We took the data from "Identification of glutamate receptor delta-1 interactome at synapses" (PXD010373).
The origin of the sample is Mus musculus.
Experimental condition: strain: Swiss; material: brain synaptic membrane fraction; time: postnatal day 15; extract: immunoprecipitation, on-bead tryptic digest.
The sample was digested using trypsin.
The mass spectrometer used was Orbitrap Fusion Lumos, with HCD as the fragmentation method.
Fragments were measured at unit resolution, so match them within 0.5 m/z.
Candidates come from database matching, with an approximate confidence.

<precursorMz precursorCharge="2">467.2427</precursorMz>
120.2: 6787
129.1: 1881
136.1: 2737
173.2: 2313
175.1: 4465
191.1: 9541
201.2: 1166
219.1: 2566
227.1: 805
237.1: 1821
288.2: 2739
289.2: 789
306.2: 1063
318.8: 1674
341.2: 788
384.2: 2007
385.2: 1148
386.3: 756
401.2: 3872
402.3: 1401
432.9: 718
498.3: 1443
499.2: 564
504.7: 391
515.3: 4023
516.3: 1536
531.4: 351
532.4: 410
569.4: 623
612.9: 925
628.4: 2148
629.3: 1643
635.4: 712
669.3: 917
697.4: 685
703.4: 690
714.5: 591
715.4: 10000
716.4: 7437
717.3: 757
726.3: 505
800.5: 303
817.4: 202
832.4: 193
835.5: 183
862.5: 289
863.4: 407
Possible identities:
- AFSLNPER, 99%
Modifications: none
Chemical formula: C41H64N12O13
Calculated mass: 932.4716 Da
Mass error: -0.8 ppm
Protein match: Protein furry homolog (Fry, E9Q8I9)
Matched peaks:
120.2: 6787 (F immonium)
129.1: 1881 (n/a)
136.1: 2737 (n/a)
173.2: 2313 (n/a)
175.1: 4465 (y1)
191.1: 9541 (a2)
201.2: 1166 (b2-H2O)
219.1: 2566 (b2)
227.1: 805 (n/a)
237.1: 1821 (n/a)
288.2: 2739 (b3-H2O)
289.2: 789 (n/a)
306.2: 1063 (b3)
318.8: 1674 (n/a)
341.2: 788 (n/a)
384.2: 2007 (y3-NH3)
385.2: 1148 (n/a)
386.3: 756 (n/a)
401.2: 3872 (y3)
402.3: 1401 (y3+i)
432.9: 718 (n/a)
498.3: 1443 (y4-NH3)
499.2: 564 (y4-NH3+i)
504.7: 391 (n/a)
515.3: 4023 (y4)
516.3: 1536 (n/a)
531.4: 351 (n/a)
532.4: 410 (n/a)
569.4: 623 (n/a)
612.9: 925 (n/a)
628.4: 2148 (y5)
629.3: 1643 (n/a)
635.4: 712 (n/a)
669.3: 917 (n/a)
697.4: 685 (y6-H2O)
703.4: 690 (n/a)
714.5: 591 (n/a)
715.4: 10000 (y6)
716.4: 7437 (n/a)
717.3: 757 (n/a)
726.3: 505 (n/a)
800.5: 303 (n/a)
817.4: 202 (n/a)
832.4: 193 (n/a)
835.5: 183 (n/a)
862.5: 289 (y7)
863.4: 407 (n/a)